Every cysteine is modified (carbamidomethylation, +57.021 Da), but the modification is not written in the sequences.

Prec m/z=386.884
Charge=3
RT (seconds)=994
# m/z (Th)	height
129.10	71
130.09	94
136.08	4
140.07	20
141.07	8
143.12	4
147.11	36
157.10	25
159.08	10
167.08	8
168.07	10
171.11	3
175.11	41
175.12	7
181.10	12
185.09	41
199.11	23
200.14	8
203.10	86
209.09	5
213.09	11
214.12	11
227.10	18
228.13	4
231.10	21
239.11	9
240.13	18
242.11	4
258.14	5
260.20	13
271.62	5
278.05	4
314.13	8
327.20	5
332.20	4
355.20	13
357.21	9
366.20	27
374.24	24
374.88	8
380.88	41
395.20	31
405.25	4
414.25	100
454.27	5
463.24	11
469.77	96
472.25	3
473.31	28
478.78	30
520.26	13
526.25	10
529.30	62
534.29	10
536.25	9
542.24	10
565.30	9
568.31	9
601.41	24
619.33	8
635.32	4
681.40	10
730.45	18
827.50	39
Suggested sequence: TTEPEKVNLK (confidence 99%)
PTMs: none | Molecular formula: C50H87N13O18 | Calculated monoisotopic mass: 1157.6292 Da | Matched intensity: 78% | Bond coverage: 9 of 9 | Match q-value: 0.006 | Organism: Dictyostelium discoideum | Observed mass: 1157.630 Da | Order not fixed by the main ion series: none
Fragment matches:
y1	147.11
y2	260.20
y3	374.24
y4	473.31
y5	601.41
y6	730.45
y7	827.50
y7²⁺	414.25
y8²⁺	478.78
y9²⁺	529.30
b2	203.10
y1-H2O	129.10
y1-NH3	130.09
y3-NH3	357.21
y7-H2O²⁺	405.25
y8-H2O²⁺	469.77
b2-H2O	185.09
b3-H2O	314.13
a2	175.11
precursor-H2O³⁺	380.88
EP-CO internal	199.11
NL-CO internal	200.14
EP-H2O internal	209.09
TE-H2O internal	213.09
VN internal	214.12
EP internal	227.10
NL internal	228.13
TE internal	231.10
EK-H2O internal	240.13
EK internal	258.14
VNL internal	327.20
PEK internal	355.20
PEKV internal	454.27
PEKVN internal	568.31
PEKVNL internal	681.40

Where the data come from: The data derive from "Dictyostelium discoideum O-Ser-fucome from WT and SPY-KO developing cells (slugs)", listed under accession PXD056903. The material is from Dictyostelium discoideum. O-fucosylated proteins of Dictyostelium discoideum slugs were captured by immunoprecipitation with anti-O-Ser-fucose antibodies. Wild-type AX3 was compared with a spy knockout lacking the O-fucosyltransferase, using three biological replicates with three technical replicates each. The sample: strain: AX3; genotype: wild type; treatment: immunoprecipitation with anti-O-Ser-fucose antibody; extract: anti-FOS immunoprecipitate. Digested with trypsin. MS/MS on Q Exactive Plus, fragmentation by HCD.